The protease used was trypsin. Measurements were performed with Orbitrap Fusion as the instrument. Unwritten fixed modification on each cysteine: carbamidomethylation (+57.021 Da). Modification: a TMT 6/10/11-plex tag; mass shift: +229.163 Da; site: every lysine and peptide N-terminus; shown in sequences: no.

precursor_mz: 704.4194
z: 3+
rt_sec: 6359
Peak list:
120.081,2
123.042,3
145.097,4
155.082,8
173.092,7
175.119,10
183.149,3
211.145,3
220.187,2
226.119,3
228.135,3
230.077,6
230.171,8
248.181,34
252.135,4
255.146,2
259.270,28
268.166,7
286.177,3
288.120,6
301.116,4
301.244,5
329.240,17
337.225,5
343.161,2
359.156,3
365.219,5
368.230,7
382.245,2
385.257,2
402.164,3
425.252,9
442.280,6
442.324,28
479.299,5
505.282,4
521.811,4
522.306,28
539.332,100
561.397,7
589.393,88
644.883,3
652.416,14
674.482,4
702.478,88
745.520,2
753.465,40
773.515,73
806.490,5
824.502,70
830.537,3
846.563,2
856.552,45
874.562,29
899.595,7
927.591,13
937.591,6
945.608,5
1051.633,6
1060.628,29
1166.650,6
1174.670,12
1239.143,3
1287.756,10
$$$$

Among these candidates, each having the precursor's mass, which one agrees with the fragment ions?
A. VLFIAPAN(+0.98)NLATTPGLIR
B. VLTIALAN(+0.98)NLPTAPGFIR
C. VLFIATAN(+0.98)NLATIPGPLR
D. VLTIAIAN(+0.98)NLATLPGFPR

C, namely VLFIATAN(+0.98)NLATIPGPLR. Matches among the b and y ions: 6 for A, 3 for B, 20 for C and 3 for D.

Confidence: 99%
Ions assigned: 120.081 Imm-F; 145.097 internal AT-28; 155.082 internal PG; 173.092 internal AT; 175.119 y1; 183.149 internal IP-28; 211.145 internal IP; 228.135 internal NL; 230.077 internal N(+0.98)N; 230.171 tag ion; 252.135 internal PGP; 268.166 internal IPG; 286.177 internal IAT; 288.120 internal TAN(+0.98); 301.116 internal AN(+0.98)N; 301.244 a1; 329.240 b1; 343.161 internal N(+0.98)NL; 359.156 internal ATAN(+0.98); 365.219 internal IPGP; 368.230 y3-17; 385.257 y3; 402.164 internal TAN(+0.98)N; 425.252 y4-17; 442.280 y4; 442.324 b2; 522.306 y5-17; 539.332 y5; 561.397 a3; 589.393 b3; 652.416 y6; 674.482 a4; 702.478 b4; 745.520 a5; 753.465 y7; 773.515 b5; 806.490 y8-18; 824.502 y8; 846.563 a6; 856.552 b6-18; 874.562 b6; 927.591 b7-18; 937.591 y9; 945.608 b7; 1051.633 y10; 1060.628 b8; 1166.650 y11; 1174.670 b9; 1287.756 b10